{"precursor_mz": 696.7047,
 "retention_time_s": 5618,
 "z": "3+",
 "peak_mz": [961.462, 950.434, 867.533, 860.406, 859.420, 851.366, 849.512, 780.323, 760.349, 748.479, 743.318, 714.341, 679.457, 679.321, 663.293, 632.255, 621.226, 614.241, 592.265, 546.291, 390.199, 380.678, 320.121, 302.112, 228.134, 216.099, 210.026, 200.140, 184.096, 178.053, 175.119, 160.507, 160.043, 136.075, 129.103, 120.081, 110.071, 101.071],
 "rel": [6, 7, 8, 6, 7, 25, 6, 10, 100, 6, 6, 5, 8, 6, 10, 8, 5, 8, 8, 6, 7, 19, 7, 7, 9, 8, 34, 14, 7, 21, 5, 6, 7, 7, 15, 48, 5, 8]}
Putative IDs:
- NIKPLLSTFSQVPGSENEK | strong
PTMs: none
Formula: C92H150N24O31
Monoisotopic mass: 2087.0899 Da
Error: +1.1 ppm
Share of listed intensity explained: 59%
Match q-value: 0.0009
Protein match: THO complex subunit 1 (THOC1, Q96FV9)
Measured neutral mass: 2087.092 Da
Stretches of unproven order: N1-I2, K3-L6, S7-T8, F9-Q11, G14-E16, N17-K19
Ions assigned: y7 (760.35), Imm-F (120.08), y7++ (380.68), y1-H2O (129.10), a2 (200.14), y6 (663.29), b2 (228.13), int. SQ (216.10), Imm-Q (101.07), b8 (867.53), b6 (679.46), int. PGSENE (614.24), y3 (390.20), y8 (859.42), b8-H2O (849.51), b7-H2O (748.48), y7-NH3 (743.32)

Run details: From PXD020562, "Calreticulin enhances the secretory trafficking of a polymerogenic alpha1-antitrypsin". Derived from Homo sapiens. Conditions of this sample: strain: Huh7.5; material: hepatoma cells; treatment: transfected with eYFP-ATZ; extract: GFP-Trap pull-down of eYFP-ATZ. The protease here was trypsin. Fragmented by HCD.